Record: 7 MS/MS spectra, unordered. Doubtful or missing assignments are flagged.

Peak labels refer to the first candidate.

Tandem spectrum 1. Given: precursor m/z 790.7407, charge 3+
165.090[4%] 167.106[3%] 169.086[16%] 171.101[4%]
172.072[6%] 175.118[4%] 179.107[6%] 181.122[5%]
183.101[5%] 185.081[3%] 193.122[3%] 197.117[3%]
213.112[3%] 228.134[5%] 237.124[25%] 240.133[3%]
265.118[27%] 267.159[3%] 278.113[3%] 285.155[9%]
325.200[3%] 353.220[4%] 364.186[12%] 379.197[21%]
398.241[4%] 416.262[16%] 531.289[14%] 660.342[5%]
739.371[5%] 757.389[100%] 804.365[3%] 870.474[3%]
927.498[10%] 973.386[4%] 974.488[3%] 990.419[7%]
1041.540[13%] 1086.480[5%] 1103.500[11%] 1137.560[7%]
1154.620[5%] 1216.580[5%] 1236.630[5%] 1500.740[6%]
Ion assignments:
- 175.118: y1
- 416.262: y4
- 531.289: y5
- 660.342: y6
- 757.389: y7
- 379.197: y7++
- 870.474: y8
- 927.498: y9
- 1041.540: y10
- 1154.620: y11
- 265.118: b2
- 364.186: b3
- 804.365: b6
- 990.419: b8
- 1103.500: b9
- 1216.580: b10
- 1500.740: b13
- 739.371: y7-H2O
- 973.386: b8-NH3
- 1086.480: b9-NH3
- 237.124: a2
- 172.072: internal-NG
- 228.134: internal-LN
- 278.113: internal-YN
- 285.155: internal-LNG
- 398.241: internal-ILNG
Sequence: TYVYNYEGIILNGIPEN(deam)GLAR (firm, 99%)
Chemical formula: C108H164N26O34
Monoisotopic mass: 2369.1903 Da
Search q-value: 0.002
Order not fixed by the main ion series: T1-Y2, Y4-Y6, E7-G8, G18-A20

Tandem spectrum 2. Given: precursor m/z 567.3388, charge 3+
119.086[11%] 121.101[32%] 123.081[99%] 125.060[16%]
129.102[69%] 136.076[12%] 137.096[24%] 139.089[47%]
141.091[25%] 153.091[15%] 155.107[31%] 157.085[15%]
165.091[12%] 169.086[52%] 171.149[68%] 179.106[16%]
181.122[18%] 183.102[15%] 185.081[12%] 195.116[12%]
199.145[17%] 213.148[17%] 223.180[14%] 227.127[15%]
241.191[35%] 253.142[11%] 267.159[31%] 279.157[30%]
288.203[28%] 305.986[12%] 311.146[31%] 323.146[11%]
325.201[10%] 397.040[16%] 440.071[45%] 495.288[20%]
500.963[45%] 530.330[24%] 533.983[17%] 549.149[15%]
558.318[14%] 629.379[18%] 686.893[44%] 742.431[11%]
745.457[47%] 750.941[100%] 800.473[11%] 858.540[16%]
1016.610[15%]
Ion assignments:
- 288.203: y2
- 530.330: y4
- 745.457: y6
- 858.540: y7
- 1016.610: y9
- 629.379: y11++
- 686.893: y12++
- 750.941: y13++
- 500.963: y13+++
- 800.473: y14++
- 533.983: y14+++
- 199.145: b2
- 742.431: y13-NH3++
- 171.149: a2
Sequence: VVKDLQSAISKLEIR selected as M+1 (good, 90%)
Chemical formula: C75H135N21O23
Monoisotopic mass: 1698.0040 Da
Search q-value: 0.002
Order not fixed by the main ion series: L5-Q6, S7-A8, S10-K11, L12-E13, I14-R15

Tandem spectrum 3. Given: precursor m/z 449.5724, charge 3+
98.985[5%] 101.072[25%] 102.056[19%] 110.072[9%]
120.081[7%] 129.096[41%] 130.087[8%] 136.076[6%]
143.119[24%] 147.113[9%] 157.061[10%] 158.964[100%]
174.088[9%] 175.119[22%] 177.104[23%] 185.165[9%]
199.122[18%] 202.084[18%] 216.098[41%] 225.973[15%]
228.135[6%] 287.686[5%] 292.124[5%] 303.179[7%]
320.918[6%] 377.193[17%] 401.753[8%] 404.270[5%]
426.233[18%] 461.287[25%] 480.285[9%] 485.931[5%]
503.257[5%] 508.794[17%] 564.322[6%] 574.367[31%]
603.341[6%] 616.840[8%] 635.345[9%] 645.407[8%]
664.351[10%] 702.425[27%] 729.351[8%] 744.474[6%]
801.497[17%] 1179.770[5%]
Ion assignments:
- 175.119: y1
- 461.287: y3
- 574.367: y4
- 287.686: y4++
- 702.425: y5
- 801.497: y6
- 508.794: y8++
- 616.840: y10++
- 202.084: b2
- 564.322: y9-H2O++
- 174.088: a2
- 101.072: immonium Q
- 102.056: immonium E
Sequence: NSESQVQLTK(cam)R (fair, 70%); or something else (speculative, 30%)

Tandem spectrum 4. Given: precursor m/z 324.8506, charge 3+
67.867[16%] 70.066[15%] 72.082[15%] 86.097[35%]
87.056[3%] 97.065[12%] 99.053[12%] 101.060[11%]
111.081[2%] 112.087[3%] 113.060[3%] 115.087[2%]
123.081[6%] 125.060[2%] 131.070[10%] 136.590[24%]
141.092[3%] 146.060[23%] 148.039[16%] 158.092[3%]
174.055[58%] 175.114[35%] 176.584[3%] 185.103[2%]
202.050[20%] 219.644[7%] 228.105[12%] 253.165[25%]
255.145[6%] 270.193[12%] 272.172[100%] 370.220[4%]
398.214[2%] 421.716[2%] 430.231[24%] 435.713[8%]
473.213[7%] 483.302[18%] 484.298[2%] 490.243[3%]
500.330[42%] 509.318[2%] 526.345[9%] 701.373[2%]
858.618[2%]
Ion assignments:
- 272.172: y2
- 136.590: y2++
- 490.243: y3
- 430.231: y6++
- 270.193: b2
- 483.302: b4
- 701.373: b5
- 158.092: y1-NH3
- 255.145: y2-NH3
- 473.213: y3-NH3
- 421.716: y6-NH3++
- 253.165: b2-NH3
- 370.220: internal-RVN
- 70.066: immonium P
- 72.082: immonium V
- 86.097: immonium L/I
- 87.056: immonium N
- 112.087: immonium R-NH3
Sequence: LRVNW(diox)PR (good, 90%)
Chemical formula: C43H69N15O11
Monoisotopic mass: 971.5301 Da
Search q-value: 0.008
Order not fixed by the main ion series: V3-N4, P6-R7

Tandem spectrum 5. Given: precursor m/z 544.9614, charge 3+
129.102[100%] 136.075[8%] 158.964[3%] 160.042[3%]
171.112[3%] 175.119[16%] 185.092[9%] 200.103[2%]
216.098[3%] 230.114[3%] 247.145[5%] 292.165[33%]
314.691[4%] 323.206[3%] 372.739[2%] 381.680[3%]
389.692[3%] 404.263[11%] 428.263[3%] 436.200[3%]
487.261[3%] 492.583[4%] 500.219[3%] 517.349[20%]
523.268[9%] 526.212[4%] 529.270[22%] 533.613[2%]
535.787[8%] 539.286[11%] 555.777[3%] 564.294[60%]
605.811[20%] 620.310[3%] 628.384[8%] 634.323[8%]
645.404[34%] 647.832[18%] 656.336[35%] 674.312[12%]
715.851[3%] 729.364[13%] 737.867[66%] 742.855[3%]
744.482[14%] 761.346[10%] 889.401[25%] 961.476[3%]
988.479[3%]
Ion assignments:
- 175.119: y1
- 404.263: y3
- 517.349: y4
- 645.404: y5
- 323.206: y5++
- 744.482: y6
- 372.739: y6++
- 674.312: b6
- 761.346: b7
- 889.401: b8
- 988.479: b9
- 628.384: y5-NH3
- 314.691: y5-NH3++
- 428.263: y7-NH3++
- 436.200: b8-H2O++
- 539.286: prec-NH3+++
Sequence: SN(deam)RVSESQVQLTKR (good, 90%)
Chemical formula: C66H117N23O25
Monoisotopic mass: 1631.8591 Da
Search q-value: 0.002
Order not fixed by the main ion series: S1-E6, T12-K13

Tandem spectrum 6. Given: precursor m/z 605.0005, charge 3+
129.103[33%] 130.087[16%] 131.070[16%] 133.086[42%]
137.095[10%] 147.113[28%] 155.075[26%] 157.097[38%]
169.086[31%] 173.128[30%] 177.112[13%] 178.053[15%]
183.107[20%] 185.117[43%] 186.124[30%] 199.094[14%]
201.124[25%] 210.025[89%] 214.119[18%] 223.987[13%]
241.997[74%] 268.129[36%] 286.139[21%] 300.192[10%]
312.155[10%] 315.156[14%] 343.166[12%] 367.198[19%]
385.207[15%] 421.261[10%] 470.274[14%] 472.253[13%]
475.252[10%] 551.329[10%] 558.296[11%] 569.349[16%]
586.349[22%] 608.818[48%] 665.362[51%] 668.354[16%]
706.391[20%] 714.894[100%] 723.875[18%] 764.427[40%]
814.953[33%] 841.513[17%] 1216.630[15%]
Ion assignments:
- 147.113: y1
- 475.252: y4
- 558.296: y10++
- 1216.630: y11
- 608.818: y11++
- 665.362: y12++
- 714.894: y13++
- 764.427: y14++
- 814.953: y15++
- 286.139: b3
- 385.207: b4
- 129.103: y1-H2O
- 130.087: y1-NH3
- 268.129: b3-H2O
- 367.198: b4-H2O
- 157.097: a2
- 173.128: internal-TV-CO
- 186.124: internal-NV-CO
- 201.124: internal-TV
- 214.119: internal-NV
- 300.192: internal-TVV
Sequence: SPTVVITAQAVRN(deam)DNVK (fair, 80%); or SPTVVITAQ(deam)AVRNDNVK (speculative, 10%); or SPTVVITAQAVRNDN(deam)VK (speculative, 5%)

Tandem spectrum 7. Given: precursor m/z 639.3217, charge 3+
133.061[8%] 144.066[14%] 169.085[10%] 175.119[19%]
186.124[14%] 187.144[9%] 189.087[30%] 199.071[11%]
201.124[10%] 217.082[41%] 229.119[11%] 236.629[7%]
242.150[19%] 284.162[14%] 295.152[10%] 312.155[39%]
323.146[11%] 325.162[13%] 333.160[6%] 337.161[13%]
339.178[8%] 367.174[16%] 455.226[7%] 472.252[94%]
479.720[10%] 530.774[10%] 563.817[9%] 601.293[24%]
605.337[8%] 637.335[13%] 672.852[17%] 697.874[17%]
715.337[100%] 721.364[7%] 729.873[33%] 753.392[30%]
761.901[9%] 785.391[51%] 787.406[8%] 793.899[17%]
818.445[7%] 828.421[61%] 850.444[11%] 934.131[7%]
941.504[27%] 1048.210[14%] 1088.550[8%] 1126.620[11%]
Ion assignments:
- 175.119: y1
- 472.252: y4
- 236.629: y4++
- 601.293: y5
- 715.337: y6
- 828.421: y7
- 941.504: y8
- 1126.620: y9
- 563.817: y9++
- 637.335: y10++
- 672.852: y11++
- 729.873: y12++
- 793.899: y13++
- 850.444: y14++
- 217.082: b2
- 1088.550: b9
- 455.226: y4-NH3
- 605.337: y10-CH4SO++
- 697.874: y12-CH4SO++
- 721.364: y12-NH3++
- 761.901: y13-CH4SO++
- 785.391: y13-NH3++
- 818.445: y14-CH4SO++
- 199.071: b2-H2O
- 312.155: b3-H2O
- 479.720: b8-NH3++
- 189.087: a2
- 242.150: internal-IQ
- 333.160: internal-M(ox)K(cam)
Sequence: DTIQNAM(ox)K(cam)LLNEPAER (good, 90%)
Chemical formula: C79H134N24O29S
Monoisotopic mass: 1914.9469 Da
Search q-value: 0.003
Order not fixed by the main ion series: D1-T2, P13-E15

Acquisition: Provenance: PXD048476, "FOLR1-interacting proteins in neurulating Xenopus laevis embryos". Organism of origin: Xenopus laevis. Protease for the digest: trypsin. Tandem mass spectra were obtained on Q Exactive.